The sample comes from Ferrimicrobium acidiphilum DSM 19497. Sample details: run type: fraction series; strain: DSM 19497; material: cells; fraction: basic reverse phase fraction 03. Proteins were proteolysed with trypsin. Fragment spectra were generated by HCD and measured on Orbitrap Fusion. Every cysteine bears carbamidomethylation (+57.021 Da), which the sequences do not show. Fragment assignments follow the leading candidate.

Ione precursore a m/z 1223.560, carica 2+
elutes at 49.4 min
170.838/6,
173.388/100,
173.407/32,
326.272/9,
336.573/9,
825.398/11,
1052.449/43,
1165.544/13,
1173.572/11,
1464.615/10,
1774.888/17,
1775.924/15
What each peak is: 825.398 is b6+, 1052.449 is y11+, 1165.544 is y12+
Suggested sequence: TFLWNYGQGDVLPTGGQMFGSGN
Match confidence: 60%
Close rivals: none close
Precursor neutral mass: 2445.105 Da